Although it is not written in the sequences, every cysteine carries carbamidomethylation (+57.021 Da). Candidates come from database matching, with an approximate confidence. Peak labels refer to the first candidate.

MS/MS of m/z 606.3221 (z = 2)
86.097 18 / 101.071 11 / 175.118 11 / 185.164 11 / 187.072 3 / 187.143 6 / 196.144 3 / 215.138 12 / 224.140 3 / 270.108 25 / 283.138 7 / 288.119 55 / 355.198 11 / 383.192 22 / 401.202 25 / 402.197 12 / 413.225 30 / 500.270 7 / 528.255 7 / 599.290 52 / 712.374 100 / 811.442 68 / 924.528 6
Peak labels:
  175.118 y1
  413.225 y3
  528.255 y4
  599.290 y5
  712.374 y6
  811.442 y7
  924.528 y8
  187.072 b2
  288.119 b3
  401.202 b4
  500.270 b5
  270.108 b3-H2O
  383.192 b4-H2O
  187.143 int(TL-CO)
  215.138 int(TL)
  86.097 Imm-L/I
Sequences that fit:
  ADTLVIADHTR (almost certain)
Molecular formula: C51H86N16O18 | Mass error: -0.8 ppm | Explained intensity: 89% | Backbone bonds with an ion: 8 of 10 | Protein match: Phenylalanine--tRNA ligase beta subunit (pheT, Q88K22) | Protein's organism: Pseudomonas putida | Stretches of unproven order: A1-D2, H9-T10

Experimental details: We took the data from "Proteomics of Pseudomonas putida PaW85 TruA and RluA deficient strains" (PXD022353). Species: Pseudomonas putida KT2440. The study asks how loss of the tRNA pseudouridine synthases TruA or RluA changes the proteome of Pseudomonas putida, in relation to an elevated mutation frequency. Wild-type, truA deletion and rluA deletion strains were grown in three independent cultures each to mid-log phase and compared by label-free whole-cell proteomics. Sample conditions: strain: PaW85 (KT2440 isogenic); material: whole cells; genotype: wild type; medium: M9 glucose + casamino acids; time: mid-log phase. Proteins were cut into peptides with trypsin. Instrument for these spectra: LTQ Orbitrap XL.